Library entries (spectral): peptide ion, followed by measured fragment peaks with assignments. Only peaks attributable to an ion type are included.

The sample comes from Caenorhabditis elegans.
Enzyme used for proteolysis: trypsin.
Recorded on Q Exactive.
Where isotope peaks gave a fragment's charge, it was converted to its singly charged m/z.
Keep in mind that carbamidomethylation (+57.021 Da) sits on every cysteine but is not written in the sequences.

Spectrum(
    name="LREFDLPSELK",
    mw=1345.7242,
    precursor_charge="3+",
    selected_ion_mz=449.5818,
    mz=np.array([147.113, 242.186, 253.166, 260.196, 296.125, 314.133, 331.169, 371.229, 427.218, 476.268, 546.304, 555.315, 573.324, 661.329, 774.412]),
    i=np.array([39, 10, 4, 55, 5, 11, 6, 2, 6, 12, 2, 2, 72, 100, 3]),
    assignment=["y1", "y2-18", "b2-17", "y2", "internal PSE-18", "internal PSE", "b5(2+)", "y3-18", "internal LPSE", "y4", "b4", "y5-18", "y5", "b5", "b6"]
)
Assignment confidence: near certain, 99%

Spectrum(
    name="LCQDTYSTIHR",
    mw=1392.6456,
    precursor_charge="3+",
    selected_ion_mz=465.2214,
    mz=np.array([175.119, 246.125, 274.120, 312.177, 425.261, 526.309, 552.266, 613.343, 776.406, 992.484]),
    i=np.array([58, 14, 26, 30, 31, 36, 11, 100, 10, 9]),
    assignment=["y1", "a2", "b2", "y2", "y3", "y4", "y9-17(2+)", "y5", "y6", "y8"]
)
Assignment confidence: near certain, 99%